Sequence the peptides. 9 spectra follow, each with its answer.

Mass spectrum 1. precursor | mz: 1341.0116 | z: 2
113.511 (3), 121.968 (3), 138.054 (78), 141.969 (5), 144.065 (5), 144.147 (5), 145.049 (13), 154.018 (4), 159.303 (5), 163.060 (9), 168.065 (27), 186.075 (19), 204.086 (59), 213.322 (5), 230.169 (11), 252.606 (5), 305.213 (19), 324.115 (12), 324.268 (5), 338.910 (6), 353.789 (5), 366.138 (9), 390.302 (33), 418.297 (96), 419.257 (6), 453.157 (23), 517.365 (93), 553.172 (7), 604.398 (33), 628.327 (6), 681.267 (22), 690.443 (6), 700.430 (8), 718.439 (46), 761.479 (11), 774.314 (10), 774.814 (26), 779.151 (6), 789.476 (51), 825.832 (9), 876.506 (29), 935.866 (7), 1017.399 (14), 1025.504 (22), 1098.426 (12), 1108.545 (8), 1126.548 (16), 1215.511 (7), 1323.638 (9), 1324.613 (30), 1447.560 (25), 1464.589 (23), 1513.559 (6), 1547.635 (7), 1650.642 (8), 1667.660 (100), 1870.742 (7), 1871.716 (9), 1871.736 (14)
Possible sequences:
  [+304.2071]-N[+1216.4229]C[+45.9877]TDIDEC[+45.9877]R - 90%
Neutral mass: 2680.009 Da
Annotation:
HexNAc fragment 138.054
HexNAc fragment 144.065
HexNAc-2H2O 168.065
HexNAc-H2O 186.075
HexNAc 204.086
intact tag 305.213
y2 324.115
HexHexNAc 366.138
b1 419.257
y3 453.157
y5 681.267
Y2++ 935.866
Y0 1464.589
Y1 1667.660
Y2 1870.742
Y2 isotope 1871.736

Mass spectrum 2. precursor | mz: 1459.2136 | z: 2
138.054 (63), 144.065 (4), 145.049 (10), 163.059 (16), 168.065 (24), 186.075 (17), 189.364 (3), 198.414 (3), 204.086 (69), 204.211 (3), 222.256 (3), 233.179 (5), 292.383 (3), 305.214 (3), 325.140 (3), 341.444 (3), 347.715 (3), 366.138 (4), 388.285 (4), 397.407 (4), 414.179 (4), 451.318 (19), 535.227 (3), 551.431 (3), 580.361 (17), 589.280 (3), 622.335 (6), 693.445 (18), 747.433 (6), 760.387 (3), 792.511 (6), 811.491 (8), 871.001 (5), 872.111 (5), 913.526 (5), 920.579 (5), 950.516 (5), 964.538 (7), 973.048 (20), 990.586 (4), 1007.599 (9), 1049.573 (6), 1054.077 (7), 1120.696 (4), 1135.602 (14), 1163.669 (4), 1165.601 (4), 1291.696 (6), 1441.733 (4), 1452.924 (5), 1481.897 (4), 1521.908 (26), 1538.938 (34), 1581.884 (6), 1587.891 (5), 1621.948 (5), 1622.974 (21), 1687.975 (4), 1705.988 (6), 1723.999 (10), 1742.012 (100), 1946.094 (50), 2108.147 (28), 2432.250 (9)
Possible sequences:
  [TMTpro]-N[Glycan:HexNAc2Hex6]ISQVLEK[TMTpro] - 90%
Elemental formula: C108[13C]14H207N15[15N]4O60
Intensity explained: 56%
Species: Mus musculus
Neutral mass: 2916.413 Da
Residues the ladder does not order: none
Annotation:
HexNAc fragment 138.054
HexNAc fragment 144.065
HexNAc-2H2O 168.065
HexNAc-H2O 186.075
HexNAc 204.086
intact tag 305.214
HexHexNAc 366.138
y1 451.318
y2 580.361
y3 693.445
b4 747.433
y4 792.511
y5 920.579
Y2++ 973.048
y6-NH3 990.586
y6 1007.599
Y3++ 1054.077
y7 1120.696
Y0 1538.938
Y1 1742.012

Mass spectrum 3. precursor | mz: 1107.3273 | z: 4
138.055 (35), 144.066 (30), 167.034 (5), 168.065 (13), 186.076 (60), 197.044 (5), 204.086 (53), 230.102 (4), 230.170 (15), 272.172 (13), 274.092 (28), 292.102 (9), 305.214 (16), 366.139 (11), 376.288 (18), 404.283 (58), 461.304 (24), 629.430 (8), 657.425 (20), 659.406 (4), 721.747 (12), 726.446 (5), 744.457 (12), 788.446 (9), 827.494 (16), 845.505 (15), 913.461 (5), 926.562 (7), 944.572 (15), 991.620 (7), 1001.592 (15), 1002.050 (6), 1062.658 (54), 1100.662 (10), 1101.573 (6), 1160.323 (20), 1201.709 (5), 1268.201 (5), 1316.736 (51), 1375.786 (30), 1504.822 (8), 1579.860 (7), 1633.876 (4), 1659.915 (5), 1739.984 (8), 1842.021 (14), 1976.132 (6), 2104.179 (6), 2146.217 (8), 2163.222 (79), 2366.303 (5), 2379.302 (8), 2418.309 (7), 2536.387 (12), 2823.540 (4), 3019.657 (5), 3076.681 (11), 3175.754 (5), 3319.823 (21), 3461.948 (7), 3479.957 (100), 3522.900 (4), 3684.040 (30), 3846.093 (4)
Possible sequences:
  [TMTpro]-VGPVSTVGVTDPK[TMTpro]EEPTDASSLK[TMTpro]PR and O-linked sugar of composition HexNAc1Hex1NeuAc2 (+947.323 Da), position not fixed by the fragments - 90%
Neutral mass: 4425.280 Da
Annotation:
HexNAc fragment 138.055
HexNAc fragment 144.066
HexNAc-2H2O 168.065
HexNAc-H2O 186.076
HexNAc 204.086
y2 272.172
NeuAc-H2O 274.092
NeuAc 292.102
intact tag 305.214
HexHexNAc 366.139
a1 376.288
b1 404.283
b2 461.304
a4 629.430
b4 657.425
int. PK[TMTpro]E 659.406
y14+++ 721.747
b5-H2O 726.446
b5 744.457
int. PK[TMTpro]EE 788.446
b6-H2O 827.494
b6 845.505
b7-H2O 926.562
b7 944.572
y6 991.620
b8 1001.592
y7 1062.658
b9 1100.662
Y0+++ 1160.323
b10 1201.709
y18++ 1268.201
b11 1316.736
y10 1375.786
y11 1504.822
y12 1633.876
Y0++ 1739.984
b15 2104.179
y14-NH3 2146.217
y14 2163.222
y16 2379.302

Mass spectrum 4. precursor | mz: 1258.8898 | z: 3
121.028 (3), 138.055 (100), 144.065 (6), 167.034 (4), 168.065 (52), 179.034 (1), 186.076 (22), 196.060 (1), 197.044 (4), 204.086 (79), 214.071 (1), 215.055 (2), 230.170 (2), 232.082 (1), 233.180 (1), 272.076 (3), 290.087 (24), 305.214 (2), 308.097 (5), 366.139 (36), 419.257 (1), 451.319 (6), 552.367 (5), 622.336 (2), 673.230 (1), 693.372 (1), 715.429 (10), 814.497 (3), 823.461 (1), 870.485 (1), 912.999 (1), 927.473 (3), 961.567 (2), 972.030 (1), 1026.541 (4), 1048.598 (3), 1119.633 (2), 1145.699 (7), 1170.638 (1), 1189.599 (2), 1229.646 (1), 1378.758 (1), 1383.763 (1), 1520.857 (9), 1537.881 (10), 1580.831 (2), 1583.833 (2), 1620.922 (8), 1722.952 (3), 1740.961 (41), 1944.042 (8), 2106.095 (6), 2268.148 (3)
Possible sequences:
  [TMTpro]-N[Glycan:HexNAc4Hex5NeuGc2]ASFVYTK[TMTpro] - 90%
Elemental formula: C143[13C]14H250N18[15N]4O82
Intensity explained: 85%
Neutral mass: 3773.648 Da
Residues the ladder does not order: none
Annotation:
HexNAc fragment 138.055
HexNAc fragment 144.065
HexNAc-2H2O 168.065
HexNAc-H2O 186.076
HexNAc 204.086
NeuGc-H2O 290.087
intact tag 305.214
NeuGc 308.097
HexHexNAc 366.139
b1 419.257
y1 451.319
y2 552.367
y3 715.429
y4 814.497
b5 823.461
y5 961.567
y6 1048.598
y7 1119.633
Y0 1537.881
Y1 1740.961
Y2 1944.042
Y3 2106.095
Y4 2268.148

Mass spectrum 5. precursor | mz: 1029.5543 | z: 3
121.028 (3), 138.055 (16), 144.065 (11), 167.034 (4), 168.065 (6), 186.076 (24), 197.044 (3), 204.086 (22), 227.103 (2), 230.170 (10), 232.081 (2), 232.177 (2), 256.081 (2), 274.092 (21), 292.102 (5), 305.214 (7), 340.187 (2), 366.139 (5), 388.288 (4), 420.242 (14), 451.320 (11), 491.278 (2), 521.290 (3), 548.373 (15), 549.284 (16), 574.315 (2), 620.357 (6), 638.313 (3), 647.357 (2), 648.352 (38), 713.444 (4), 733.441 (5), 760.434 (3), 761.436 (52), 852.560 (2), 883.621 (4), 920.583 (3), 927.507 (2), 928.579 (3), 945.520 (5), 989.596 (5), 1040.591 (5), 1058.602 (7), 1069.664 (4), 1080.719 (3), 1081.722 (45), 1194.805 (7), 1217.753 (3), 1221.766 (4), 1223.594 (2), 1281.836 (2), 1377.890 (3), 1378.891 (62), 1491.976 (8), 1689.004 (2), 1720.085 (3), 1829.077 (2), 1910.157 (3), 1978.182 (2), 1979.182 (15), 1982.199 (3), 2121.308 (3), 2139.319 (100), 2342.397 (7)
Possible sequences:
  [TMTpro]-DEVIPSLPTK[TMTpro]K[TMTpro], carrying O-linked sugar of composition HexNAc1Hex1NeuAc2 (+947.323 Da) at an undetermined site - 90%
Neutral mass: 3085.641 Da
Annotation:
HexNAc fragment 138.055
HexNAc fragment 144.065
HexNAc-2H2O 168.065
HexNAc-H2O 186.076
HexNAc 204.086
NeuAc-H2O 274.092
NeuAc 292.102
intact tag 305.214
HexHexNAc 366.139
b1 420.242
y1 451.320
a2 521.290
b2 549.284
a3 620.357
b3 648.352
a4 733.441
b4 761.436
y2 883.621
b6-H2O 927.507
int. PSLPTK[TMTpro] 928.579
b6 945.520
b7-H2O 1040.591
b7 1058.602
y4 1081.722
y5 1194.805
y6 1281.836
y7 1378.891
y8 1491.976
b10 1689.004
y10 1720.085
Y0 2139.319
Y1 2342.397

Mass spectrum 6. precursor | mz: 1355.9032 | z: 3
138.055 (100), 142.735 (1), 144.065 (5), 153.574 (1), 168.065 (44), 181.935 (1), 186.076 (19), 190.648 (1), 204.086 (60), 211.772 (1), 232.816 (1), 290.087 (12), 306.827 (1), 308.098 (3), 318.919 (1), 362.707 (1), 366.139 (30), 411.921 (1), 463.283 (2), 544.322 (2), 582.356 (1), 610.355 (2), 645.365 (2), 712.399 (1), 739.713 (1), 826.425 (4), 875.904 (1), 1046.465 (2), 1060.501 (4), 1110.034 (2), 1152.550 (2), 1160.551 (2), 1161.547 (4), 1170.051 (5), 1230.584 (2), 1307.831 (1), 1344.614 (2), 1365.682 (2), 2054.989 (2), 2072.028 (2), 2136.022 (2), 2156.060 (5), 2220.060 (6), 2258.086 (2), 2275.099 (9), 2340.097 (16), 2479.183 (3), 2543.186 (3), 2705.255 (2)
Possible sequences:
  [+304.2071]-GTFTDC[+45.9877]ALAN[+1929.6719]M[+15.9949]TQQIR - 90%
Species: Mus musculus
Neutral mass: 4064.688 Da
Annotation:
HexNAc fragment 138.055
HexNAc fragment 144.065
HexNAc-2H2O 168.065
HexNAc-H2O 186.076
HexNAc 204.086
NeuGc-H2O 290.087
NeuGc 308.098
HexHexNAc 366.139
b2 463.283
y4 544.322
a3 582.356
b3 610.355
y5 645.365
b5 826.425
b7 1046.465
Y1++ 1170.051
b9 1230.584
b10 1344.614
Y0 2136.022

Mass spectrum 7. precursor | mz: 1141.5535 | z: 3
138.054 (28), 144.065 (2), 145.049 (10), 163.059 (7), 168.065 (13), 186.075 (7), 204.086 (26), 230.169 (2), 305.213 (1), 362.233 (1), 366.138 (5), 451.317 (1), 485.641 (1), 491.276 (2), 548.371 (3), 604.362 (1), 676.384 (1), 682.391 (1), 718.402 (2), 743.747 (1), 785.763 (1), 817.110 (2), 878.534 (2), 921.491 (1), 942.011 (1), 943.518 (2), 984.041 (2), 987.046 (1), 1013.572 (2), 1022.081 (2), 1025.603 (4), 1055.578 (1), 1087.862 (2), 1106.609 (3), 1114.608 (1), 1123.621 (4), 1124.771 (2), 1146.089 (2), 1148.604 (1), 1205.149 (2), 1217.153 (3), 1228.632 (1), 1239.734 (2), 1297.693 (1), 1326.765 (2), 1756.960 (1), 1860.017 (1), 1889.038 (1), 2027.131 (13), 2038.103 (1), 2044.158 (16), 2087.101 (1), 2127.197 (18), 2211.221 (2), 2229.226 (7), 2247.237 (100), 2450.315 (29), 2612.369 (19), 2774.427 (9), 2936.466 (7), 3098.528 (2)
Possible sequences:
  [TMTpro]-GELN[Glycan:HexNAc2Hex6]STLFSSRPK[TMTpro] - 90%
Elemental formula: C130[13C]14H238N22[15N]4O67
Intensity explained: 72%
Species: Mus musculus
Neutral mass: 3421.639 Da
Residues the ladder does not order: T6-L7, S9-R11
Annotation:
HexNAc fragment 138.054
HexNAc fragment 144.065
HexNAc-2H2O 168.065
HexNAc-H2O 186.075
HexNAc 204.086
intact tag 305.213
b1 362.233
HexHexNAc 366.138
y1 451.317
b2 491.276
y2 548.371
b3 604.362
b4 718.402
y5 878.534
y6 1025.603
y8 1239.734
y9 1326.765
Y0 2044.158
Y1 2247.237
Y2 2450.315
Y3 2612.369
Y4 2774.427
Y5 2936.466

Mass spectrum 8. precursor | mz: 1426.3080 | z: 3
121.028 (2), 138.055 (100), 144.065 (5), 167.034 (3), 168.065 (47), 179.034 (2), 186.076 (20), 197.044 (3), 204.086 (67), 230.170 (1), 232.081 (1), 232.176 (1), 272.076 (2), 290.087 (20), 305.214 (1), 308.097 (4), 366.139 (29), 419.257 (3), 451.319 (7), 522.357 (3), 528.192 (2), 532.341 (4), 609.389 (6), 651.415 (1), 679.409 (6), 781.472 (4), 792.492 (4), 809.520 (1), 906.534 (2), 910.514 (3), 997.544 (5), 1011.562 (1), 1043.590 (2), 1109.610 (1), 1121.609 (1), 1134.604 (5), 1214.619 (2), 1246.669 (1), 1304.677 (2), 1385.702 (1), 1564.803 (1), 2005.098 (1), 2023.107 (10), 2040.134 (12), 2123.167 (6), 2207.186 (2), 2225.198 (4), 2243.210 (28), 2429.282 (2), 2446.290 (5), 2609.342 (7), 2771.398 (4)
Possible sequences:
  [TMTpro]-NLFLN[Glycan:HexNAc4Hex5NeuGc2]HSETASAK[TMTpro] - 90%
Elemental formula: C162[13C]14H284N26[15N]4O90
Intensity explained: 87%
Species: Mus musculus
Neutral mass: 4275.902 Da
Residues the ladder does not order: T9-A10
Annotation:
HexNAc fragment 138.055
HexNAc fragment 144.065
HexNAc-2H2O 168.065
HexNAc-H2O 186.076
HexNAc 204.086
NeuGc-H2O 290.087
intact tag 305.214
NeuGc 308.097
HexHexNAc 366.139
b1 419.257
y1 451.319
y2 522.357
Hex2HexNAc 528.192
b2 532.341
y3 609.389
a3 651.415
b3 679.409
y5 781.472
b4 792.492
b5 906.534
y6 910.514
y7 997.544
b6 1043.590
y8 1134.604
Y3++ 1304.677
Y4++ 1385.702
Y0 2040.134
Y1 2243.210
Y2 2446.290

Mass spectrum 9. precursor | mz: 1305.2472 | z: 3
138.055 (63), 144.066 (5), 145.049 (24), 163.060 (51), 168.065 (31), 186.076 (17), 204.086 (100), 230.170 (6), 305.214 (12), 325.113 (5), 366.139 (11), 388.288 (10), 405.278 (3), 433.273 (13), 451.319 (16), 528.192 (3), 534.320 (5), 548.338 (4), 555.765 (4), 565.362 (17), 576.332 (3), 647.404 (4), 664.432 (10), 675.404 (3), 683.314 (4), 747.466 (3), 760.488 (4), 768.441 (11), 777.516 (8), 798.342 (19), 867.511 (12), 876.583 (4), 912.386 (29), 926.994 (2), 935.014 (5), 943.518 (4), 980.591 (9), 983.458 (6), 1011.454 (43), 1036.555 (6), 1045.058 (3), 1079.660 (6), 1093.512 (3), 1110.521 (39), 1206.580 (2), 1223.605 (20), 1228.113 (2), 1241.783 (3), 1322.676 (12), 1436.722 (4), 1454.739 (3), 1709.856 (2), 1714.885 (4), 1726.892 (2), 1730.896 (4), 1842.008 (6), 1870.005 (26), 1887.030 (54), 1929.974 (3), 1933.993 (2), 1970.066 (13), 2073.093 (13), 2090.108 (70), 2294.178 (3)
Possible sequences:
  [+304.2071]-QTC[+45.9877]DNVVIVN[+2026.6870]K[+304.2071] - 90%
Species: Mus musculus
Neutral mass: 3912.720 Da
Annotation:
HexNAc fragment 138.055
HexNAc fragment 144.066
HexNAc-2H2O 168.065
HexNAc-H2O 186.076
HexNAc 204.086
intact tag 305.214
HexHexNAc 366.139
a1 405.278
b1 433.273
y1 451.319
Hex2HexNAc 528.192
b2 534.320
y2-NH3 548.338
y2 565.362
y3-NH3 647.404
y3 664.432
b3 683.314
y4-NH3 760.488
y4 777.516
b4 798.342
y5 876.583
b5 912.386
a6 983.458
b6 1011.454
b7 1110.521
b8-NH3 1206.580
b8 1223.605
Y3++ 1228.113
b9 1322.676
b10 1436.722
Y0 1887.030
Y1 2090.108

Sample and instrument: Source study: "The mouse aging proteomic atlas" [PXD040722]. The biological source of the sample is Mus musculus. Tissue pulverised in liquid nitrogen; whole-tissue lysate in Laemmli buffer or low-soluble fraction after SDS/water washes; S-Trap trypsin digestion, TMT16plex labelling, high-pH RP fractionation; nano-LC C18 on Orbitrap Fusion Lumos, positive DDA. The sample was digested using trypsin. Run on Orbitrap Fusion Lumos.